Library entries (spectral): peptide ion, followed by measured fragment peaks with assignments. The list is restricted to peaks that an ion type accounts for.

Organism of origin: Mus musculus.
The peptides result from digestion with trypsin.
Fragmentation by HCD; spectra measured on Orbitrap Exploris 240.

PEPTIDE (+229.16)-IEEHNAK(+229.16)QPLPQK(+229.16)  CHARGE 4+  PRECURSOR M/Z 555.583
110.071 (36) imm H,
230.170 (38) whole tag,
301.197 (12) y3^2,
369.702 (24) b4^2,
376.275 (30) y1,
426.724 (31) b5^2,
427.583 (38) b7^3,
462.243 (10) b6^2,
470.269 (60) b8^3,
472.296 (11) b2,
486.323 (4) y2-H2O,
487.306 (4) y2-NH3,
502.621 (4) b9^3,
504.334 (15) y2,
557.361 (5) internal AK(+229.16)Q,
573.344 (6) a3,
601.340 (31) b3,
601.387 (100) y3,
640.871 (12) b7^2,
671.403 (7) internal NAK(+229.16)Q,
704.900 (15) b8^2,
738.397 (8) b4,
811.524 (7) y5
Certainty: confident, 99%

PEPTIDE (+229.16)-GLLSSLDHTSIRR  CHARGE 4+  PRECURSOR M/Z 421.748
110.071 (42) imm H,
175.119 (32) y1,
230.170 (15) whole tag,
253.094 (11) internal DH,
287.192 (30) b1,
372.281 (38) a2,
376.219 (9) y6-H2O^2,
385.225 (58) y6^2,
400.276 (100) b2,
442.738 (27) y7^2,
499.282 (14) y8^2,
513.359 (31) b3,
514.310 (8) y4-NH3,
534.284 (8) y9-NH3^2,
542.797 (24) y9^2,
582.383 (14) b4-H2O,
586.312 (21) y10^2,
600.392 (9) b4,
615.357 (11) y5-NH3,
687.424 (10) b5
Certainty: confident, 99%

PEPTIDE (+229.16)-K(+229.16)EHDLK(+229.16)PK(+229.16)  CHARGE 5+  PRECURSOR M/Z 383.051
110.071 (89) imm H,
230.170 (100) whole tag,
237.168 (7) y2^2,
323.523 (12) b4^3,
358.739 (10) b2^2,
376.275 (36) y1,
415.796 (7) y3^2,
473.328 (20) y2,
484.782 (24) b4^2
Certainty: confident, 98%

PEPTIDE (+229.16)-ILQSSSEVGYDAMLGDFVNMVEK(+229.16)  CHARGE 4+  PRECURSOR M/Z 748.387
120.081 (41) imm F,
136.075 (44) imm Y,
230.169 (26) whole tag,
279.097 (10) internal YD,
286.139 (10) internal EVG,
320.124 (9) internal GDF,
336.118 (16) internal GYD,
343.254 (13) b1,
350.134 (7) internal YDA,
376.275 (47) y1,
407.155 (8) internal GYDA,
435.187 (9) internal VGYD,
456.337 (18) b2,
487.307 (10) y2-H2O,
505.317 (100) y2,
584.396 (34) b3,
604.385 (60) y3,
671.428 (15) b4,
735.426 (29) y4,
740.449 (13) b5-H2O,
758.460 (30) b5,
827.482 (16) b6-H2O,
845.492 (21) b6,
849.469 (44) y5,
946.542 (12) a7,
948.540 (14) y6,
956.524 (9) b7-H2O,
974.534 (83) b7,
1073.600 (19) b8,
1130.623 (28) b9,
1267.649 (14) y9
Certainty: confident, 99%

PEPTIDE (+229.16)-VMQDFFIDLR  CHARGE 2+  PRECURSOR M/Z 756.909
112.087 (3) imm R-NH3,
120.081 (38) imm F,
158.092 (6) y1-NH3,
175.119 (25) y1,
230.170 (40) whole tag,
271.177 (9) y2-NH3,
288.203 (100) y2,
301.243 (13) a1,
329.238 (16) b1,
460.280 (9) b2,
588.338 (6) b3,
703.365 (33) b4,
810.450 (14) y6,
850.433 (16) b5,
969.507 (5) a6,
997.501 (10) b6,
1110.588 (4) b7,
1184.574 (8) y9,
1225.615 (17) b8
Certainty: confident, 99%